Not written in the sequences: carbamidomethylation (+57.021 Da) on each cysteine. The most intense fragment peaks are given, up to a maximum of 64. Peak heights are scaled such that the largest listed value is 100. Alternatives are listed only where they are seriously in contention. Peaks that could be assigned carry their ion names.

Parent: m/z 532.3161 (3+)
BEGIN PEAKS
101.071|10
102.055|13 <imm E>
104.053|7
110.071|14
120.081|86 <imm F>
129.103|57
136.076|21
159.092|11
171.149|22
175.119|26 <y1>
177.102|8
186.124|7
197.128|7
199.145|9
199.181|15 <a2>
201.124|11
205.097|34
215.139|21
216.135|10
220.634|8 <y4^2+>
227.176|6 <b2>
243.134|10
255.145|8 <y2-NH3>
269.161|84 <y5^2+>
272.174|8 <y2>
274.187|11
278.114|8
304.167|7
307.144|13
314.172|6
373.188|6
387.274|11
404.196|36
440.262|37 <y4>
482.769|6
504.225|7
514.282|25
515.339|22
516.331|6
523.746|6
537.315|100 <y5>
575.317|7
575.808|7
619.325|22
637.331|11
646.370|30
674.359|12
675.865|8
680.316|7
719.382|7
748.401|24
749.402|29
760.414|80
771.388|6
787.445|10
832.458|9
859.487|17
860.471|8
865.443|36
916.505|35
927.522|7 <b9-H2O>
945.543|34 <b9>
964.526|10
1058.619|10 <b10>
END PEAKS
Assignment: LLGKFELSGIPPAPR - 0.90
Modifications: none
Calculated mass: 1593.9243 Da
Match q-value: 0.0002
Order taken from the database: G3-G9, P12-A13

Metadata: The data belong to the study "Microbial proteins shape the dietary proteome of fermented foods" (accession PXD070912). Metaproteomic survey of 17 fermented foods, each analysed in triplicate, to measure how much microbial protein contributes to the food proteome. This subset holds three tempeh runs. Conditions of this sample: material: tempeh; extract: SDS lysate, S-Trap tryptic peptides. The proteins underwent trypsin digestion. Acquired on Orbitrap Exploris 480 with HCD.